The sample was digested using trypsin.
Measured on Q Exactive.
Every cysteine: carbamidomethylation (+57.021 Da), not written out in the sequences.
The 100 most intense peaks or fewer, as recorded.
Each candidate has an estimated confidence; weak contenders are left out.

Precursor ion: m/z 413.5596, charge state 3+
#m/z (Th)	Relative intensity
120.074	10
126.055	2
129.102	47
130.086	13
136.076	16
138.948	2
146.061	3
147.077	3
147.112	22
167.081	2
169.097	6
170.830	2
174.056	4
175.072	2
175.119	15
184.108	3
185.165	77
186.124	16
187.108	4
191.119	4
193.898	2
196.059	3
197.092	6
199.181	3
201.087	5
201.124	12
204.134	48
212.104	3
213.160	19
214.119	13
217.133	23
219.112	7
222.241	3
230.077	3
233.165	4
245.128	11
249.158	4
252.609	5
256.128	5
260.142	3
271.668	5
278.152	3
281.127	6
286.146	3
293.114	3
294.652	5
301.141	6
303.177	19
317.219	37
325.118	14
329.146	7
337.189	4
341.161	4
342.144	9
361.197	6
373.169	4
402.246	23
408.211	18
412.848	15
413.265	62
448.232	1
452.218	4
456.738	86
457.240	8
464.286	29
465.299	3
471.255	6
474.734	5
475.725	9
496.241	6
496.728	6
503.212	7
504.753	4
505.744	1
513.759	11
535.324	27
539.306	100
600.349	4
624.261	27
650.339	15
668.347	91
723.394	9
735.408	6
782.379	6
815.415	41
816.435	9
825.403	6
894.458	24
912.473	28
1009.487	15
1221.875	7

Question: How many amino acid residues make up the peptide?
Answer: Its length is 10 residues.

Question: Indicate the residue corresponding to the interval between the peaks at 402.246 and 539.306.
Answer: The interval measures 137.060 and matches histidine (H), residue mass 137.059.

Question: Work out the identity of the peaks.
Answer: y1 +R (175.119); y2 +Q (303.177); y3 +V (402.246); y4 +H (539.306); y5 +E (668.347); y6 +F (815.415); y6^2 (408.211); y7 +P (912.473); y7^2 (456.738); y8^2 +N (513.759); b2 +IV (213.160); y5-H2O (650.339); y7-H2O (894.458); y8-NH3 (1009.487); y8-H2O^2 (504.753); a2 (185.165); NP-CO internal (184.108); VN-CO internal (186.124); NP internal (212.104); VN internal (214.119); PF-CO internal (217.133); PF internal (245.128); y7^2+i (457.240)

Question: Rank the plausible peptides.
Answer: IVNPFEHVQR
Match probability: 0.99

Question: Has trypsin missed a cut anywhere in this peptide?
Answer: Missed sites: 0.